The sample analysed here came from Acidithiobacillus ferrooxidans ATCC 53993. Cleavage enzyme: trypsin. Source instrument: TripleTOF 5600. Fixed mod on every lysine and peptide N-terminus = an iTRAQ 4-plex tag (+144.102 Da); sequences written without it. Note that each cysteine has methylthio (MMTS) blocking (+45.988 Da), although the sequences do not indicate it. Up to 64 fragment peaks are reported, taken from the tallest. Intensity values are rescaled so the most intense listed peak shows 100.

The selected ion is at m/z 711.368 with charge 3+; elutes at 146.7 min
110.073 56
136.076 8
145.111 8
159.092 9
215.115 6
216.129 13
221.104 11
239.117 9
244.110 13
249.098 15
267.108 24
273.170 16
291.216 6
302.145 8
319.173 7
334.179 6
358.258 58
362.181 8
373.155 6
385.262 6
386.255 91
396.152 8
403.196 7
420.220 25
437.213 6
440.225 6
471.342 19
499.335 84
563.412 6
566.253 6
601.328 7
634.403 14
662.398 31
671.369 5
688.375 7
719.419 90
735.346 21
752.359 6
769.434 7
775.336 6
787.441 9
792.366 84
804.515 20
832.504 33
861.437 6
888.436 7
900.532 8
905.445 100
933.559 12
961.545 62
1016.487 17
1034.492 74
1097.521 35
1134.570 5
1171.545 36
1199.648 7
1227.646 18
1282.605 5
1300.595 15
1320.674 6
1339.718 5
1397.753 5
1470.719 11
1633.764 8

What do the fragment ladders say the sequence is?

The neutral mass is 2131.082 Da for the 3+ precursor at m/z 711.368.

For the y series, read from the C-terminus and start from water plus a proton (19.018):
y? 319.173: +300.155 = an unresolved gap
y? 420.220: +101.047 = T
y? 735.346: +315.126 = a gap (could be E + W, in either order)
y? 792.366: +57.020 = G
y? 905.445: +113.079 = L/I
y? 1034.492: +129.047 = E
y? 1171.545: +137.053 = H
y? 1300.595: +129.050 = E
y? 1470.719: +170.124 = a gap (could be A + V, or G + L/I, in either order)
y? 1633.764: +163.045 = Y
From the final y ion to the whole peptide (MH+): 498.33 = an unresolved gap

The b ladder begins at 1.007 (a proton) and is read from the N-terminus:
b? 273.170: +272.163 = a gap (could be Q, or A + G, after taking off the terminal +144.10, in either order)
b? 386.255: +113.085 = L/I
b? 499.335: +113.080 = L/I
b? 662.398: +163.063 = Y
b? 719.419: +57.021 = G
b? 832.504: +113.085 = L/I
b? 961.545: +129.041 = E
b? 1227.646: +266.101 = a gap (could be E + H, in either order)
b? 1397.753: +170.107 = a gap (could be A + V, or G + L/I, in either order)

That gives [gap 272.163]LLYGLEHELG[gap 315.126]T[gap 300.155]; these steps do not settle the rest. Any L could be I.

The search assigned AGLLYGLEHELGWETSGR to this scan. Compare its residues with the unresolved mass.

- [iTRAQ4plex]-AG: calculated 272.161, observed 272.163
- WE: calculated 315.122, observed 315.126
- SGR: calculated 300.155, observed 300.155
Total: 2131.082 Da calculated, 2131.082 Da from the precursor.

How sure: very strong, 99%
Assignments: 110.073 [Imm-H], 136.076 [Imm-Y], 145.111 [cleaved tag], 159.092 [Imm-W], 215.115 [y2-NH3], 244.110 [internal-GW], 249.098 [internal-EH-H2O], 267.108 [internal-EH], 273.170 [b2], 302.145 [y3-NH3], 319.173 [y3], 334.179 [internal-LYG], 358.258 [a3], 386.255 [b3], 396.152 [internal-EHE], 403.196 [y4-NH3], 420.220 [y4], 437.213 [internal-GLEH], 471.342 [a4], 499.335 [b4], 634.403 [a5], 662.398 [b5], 719.419 [b6], 735.346 [y6], 775.336 [y7-NH3], 792.366 [y7], 804.515 [a7], 832.504 [b7], 888.436 [y8-NH3], 905.445 [y8], 933.559 [a8], 961.545 [b8], 1016.487 [y9-H2O], 1034.492 [y9], 1171.545 [y10], 1199.648 [a10], 1227.646 [b10], 1282.605 [y11-H2O], 1300.595 [y11], 1397.753 [b12], 1470.719 [y13], 1633.764 [y14]